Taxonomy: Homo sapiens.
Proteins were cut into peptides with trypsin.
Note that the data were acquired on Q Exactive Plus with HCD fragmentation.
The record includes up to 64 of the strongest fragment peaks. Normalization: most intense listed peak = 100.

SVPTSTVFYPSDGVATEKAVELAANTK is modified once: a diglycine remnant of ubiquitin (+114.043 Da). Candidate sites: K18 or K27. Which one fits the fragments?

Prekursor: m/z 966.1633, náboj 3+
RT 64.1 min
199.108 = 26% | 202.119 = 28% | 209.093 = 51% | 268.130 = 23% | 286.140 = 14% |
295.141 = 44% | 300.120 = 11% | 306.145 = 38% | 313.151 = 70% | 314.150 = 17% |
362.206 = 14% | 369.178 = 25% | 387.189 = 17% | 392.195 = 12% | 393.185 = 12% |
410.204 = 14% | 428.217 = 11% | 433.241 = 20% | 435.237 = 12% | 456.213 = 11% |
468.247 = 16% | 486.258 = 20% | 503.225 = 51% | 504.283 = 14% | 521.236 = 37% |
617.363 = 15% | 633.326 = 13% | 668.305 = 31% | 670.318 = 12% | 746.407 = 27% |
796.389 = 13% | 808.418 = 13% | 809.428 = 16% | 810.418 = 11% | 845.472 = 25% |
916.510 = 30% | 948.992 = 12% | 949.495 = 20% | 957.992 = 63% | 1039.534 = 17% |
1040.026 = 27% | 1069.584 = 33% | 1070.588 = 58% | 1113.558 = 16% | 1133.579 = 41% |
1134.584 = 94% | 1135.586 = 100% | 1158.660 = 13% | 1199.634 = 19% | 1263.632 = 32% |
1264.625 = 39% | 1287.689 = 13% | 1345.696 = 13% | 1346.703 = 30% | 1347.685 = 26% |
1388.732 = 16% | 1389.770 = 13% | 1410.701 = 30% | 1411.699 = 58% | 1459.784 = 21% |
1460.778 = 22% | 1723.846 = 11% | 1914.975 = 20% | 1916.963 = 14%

On the basis of y7 at 746.407, y8 at 845.472 and y9 at 916.510, the site that fits is K18, not K27. It is on K18, making the peptide SVPTSTVFYPSDGVATEK[GG]AVELAANTK.

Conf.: 0.98
Peaks accounted for: y18++ at 957.992; y9 at 916.510; y19++ 13C at 1040.026; y7 at 746.407; y8 at 845.472; int(PTS-H2O) at 268.130; y13 13C at 1460.778; y13 at 1459.784; int(PTSTV) at 486.258; y18 at 1914.975; y18-NH3++ at 949.495; y4 at 433.241; int(PTST) at 387.189; y19++ at 1039.534; y12 at 1388.732; y6 at 617.363; int(PTS) at 286.140; y5 at 504.283; y3 at 362.206; y10 at 1158.660; y11 at 1287.689; int(PTSTVF) at 633.326; y18-H2O++ at 948.992; int(PSD) at 300.120